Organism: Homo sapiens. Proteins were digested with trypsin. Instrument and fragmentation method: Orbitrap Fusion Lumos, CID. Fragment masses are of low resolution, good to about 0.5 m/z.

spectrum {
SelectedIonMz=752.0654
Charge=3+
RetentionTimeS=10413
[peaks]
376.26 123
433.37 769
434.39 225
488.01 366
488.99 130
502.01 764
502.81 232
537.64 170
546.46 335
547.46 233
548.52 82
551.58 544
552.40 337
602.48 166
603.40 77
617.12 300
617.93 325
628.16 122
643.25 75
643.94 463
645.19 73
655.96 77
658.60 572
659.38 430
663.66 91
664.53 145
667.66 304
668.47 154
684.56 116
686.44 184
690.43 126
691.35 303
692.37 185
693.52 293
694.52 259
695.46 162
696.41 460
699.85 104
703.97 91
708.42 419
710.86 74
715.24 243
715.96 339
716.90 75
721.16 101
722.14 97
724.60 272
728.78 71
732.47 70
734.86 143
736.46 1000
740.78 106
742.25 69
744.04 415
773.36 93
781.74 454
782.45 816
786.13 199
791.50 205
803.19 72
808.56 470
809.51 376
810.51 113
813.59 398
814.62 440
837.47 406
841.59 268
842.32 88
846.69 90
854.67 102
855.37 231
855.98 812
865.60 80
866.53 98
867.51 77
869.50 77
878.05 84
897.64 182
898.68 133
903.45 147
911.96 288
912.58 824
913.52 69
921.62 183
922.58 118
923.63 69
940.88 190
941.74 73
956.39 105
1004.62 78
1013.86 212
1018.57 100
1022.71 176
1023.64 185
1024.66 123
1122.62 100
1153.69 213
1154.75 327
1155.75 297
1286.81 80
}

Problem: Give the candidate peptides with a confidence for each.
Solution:
  [+229.1629]-MTSVC[+57.0215]GHVMTLDFLGK[+229.1629] (confidence 0.99)

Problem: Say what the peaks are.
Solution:
- 376.26: y1+
- 433.37: y2+
- 502.01: b7++
- 546.46: y3+
- 551.58: b8++
- 617.12: b9++
- 667.66: b10++
- 693.52: y4+
- 781.74: b12++
- 808.56: y5+
- 865.60: b6+
- 921.62: y6+
- 922.58: y6+ 13C
- 1004.62: y7-H2O+
- 1022.71: y7+
- 1153.69: y8+

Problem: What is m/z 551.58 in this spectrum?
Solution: Ion: b8++. m/z: 551.58. Corresponds to the first 8 residues (MTSVCGHV), charge 2+.

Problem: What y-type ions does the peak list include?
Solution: y1, y2, y3, y4, y5, y6, y7 and y8.